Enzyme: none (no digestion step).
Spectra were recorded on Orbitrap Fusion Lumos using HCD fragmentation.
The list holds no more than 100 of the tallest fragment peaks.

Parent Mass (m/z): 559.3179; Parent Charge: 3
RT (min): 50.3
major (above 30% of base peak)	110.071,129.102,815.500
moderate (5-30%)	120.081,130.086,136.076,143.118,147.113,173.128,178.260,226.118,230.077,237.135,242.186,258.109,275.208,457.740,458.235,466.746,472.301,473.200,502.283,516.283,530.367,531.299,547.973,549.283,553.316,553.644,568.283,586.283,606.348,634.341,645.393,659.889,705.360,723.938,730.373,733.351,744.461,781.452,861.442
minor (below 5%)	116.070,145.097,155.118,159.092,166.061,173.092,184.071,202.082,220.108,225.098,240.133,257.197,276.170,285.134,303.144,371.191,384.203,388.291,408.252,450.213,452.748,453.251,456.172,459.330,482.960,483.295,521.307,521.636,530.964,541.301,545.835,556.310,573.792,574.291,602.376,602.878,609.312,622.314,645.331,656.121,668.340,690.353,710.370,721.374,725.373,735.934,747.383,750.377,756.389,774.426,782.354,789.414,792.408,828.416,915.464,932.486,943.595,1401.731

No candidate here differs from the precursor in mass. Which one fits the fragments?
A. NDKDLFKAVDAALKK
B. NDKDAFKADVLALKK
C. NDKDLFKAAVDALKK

The answer is A, NDKDLFKAVDAALKK. b and y ions that find a matching peak: 27 for A, 12 for B and 23 for C.

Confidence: firm, 99%
What each peak is: y1 147.113; y2 275.208; y3 388.291; y4 459.330; y5 530.367; y6 645.393; y7 744.461; y8 815.500; y8²⁺ 408.252; y9 943.595; y9²⁺ 472.301; y10²⁺ 545.835; y11²⁺ 602.376; y12²⁺ 659.889; y13²⁺ 723.938; y13³⁺ 482.960; y14²⁺ 781.452; y14³⁺ 521.307; b2 230.077; b4 473.200; b5 586.283; b6 733.351; b7 861.442; b8 932.486; b8²⁺ 466.746; b9²⁺ 516.283; b10²⁺ 573.792; b11²⁺ 609.312; b13 1401.731; y1-H2O 129.102; y1-NH3 130.086; y2-H2O 257.197; b4-NH3 456.172; b5-NH3²⁺ 285.134; b8-NH3 915.464; b8-H2O²⁺ 457.740; b8-NH3²⁺ 458.235; a2 202.082; a6 705.360; precursor-H2O³⁺ 553.316; precursor-NH3³⁺ 553.644; int(LK) 242.186; int(DAA) 258.109; int(FK) 276.170; int(DAAL) 371.191; imm. F 120.081; y13³⁺+i 483.295; b10²⁺+i 574.291; y11²⁺+i 602.878